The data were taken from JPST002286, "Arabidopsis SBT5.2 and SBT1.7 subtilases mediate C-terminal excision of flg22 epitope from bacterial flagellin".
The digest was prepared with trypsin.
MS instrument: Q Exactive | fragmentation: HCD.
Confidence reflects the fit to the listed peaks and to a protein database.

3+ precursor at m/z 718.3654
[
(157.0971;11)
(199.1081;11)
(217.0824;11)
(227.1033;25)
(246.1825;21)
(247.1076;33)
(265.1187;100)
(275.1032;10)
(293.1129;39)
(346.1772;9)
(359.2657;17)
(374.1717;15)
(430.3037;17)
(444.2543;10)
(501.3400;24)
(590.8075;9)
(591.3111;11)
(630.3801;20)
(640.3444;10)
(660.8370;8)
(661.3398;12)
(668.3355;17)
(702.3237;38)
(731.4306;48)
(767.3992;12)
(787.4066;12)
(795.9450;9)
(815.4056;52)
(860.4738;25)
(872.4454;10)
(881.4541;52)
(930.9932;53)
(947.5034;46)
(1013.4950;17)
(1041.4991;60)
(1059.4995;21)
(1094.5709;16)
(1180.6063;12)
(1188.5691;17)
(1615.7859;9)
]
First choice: EYVGDRLPEFSETEAALVK
Conf.: very strong
Formula: C96H149N23O33
Theoretical neutral mass: 2152.0688 Da
Precursor error: +2.6 ppm
Share of listed intensity explained: 80%
Bonds covered: 12 of 18
Neutral mass: 2152.074 Da
Residues whose order the peaks leave open: E1-Y2, G4-L7, P8-E9, V18-K19
Interpreted peaks:
[
(157.0971;11) (VG internal)
(199.1081;11) (PE-CO internal)
(217.0824;11) (SE internal)
(227.1033;25) (PE internal)
(246.1825;21) (y2)
(247.1076;33) (?)
(265.1187;100) (a2)
(275.1032;10) (b2-H2O)
(293.1129;39) (b2)
(346.1772;9) (?)
(359.2657;17) (y3)
(374.1717;15) (b3-H2O)
(430.3037;17) (y4)
(444.2543;10) (?)
(501.3400;24) (y5)
(590.8075;9) (?)
(591.3111;11) (?)
(630.3801;20) (y6)
(640.3444;10) (?)
(660.8370;8) (y12++)
(661.3398;12) (y12++ isotope)
(668.3355;17) (?)
(702.3237;38) (b6-H2O)
(731.4306;48) (y7)
(767.3992;12) (?)
(787.4066;12) (?)
(795.9450;9) (?)
(815.4056;52) (b7-H2O)
(860.4738;25) (y8)
(872.4454;10) (y16-H2O++)
(881.4541;52) (y16++)
(930.9932;53) (y17++)
(947.5034;46) (y9)
(1013.4950;17) (?)
(1041.4991;60) (b9-H2O)
(1059.4995;21) (?)
(1094.5709;16) (y10)
(1180.6063;12) (?)
(1188.5691;17) (b10-H2O)
(1615.7859;9) (?)
]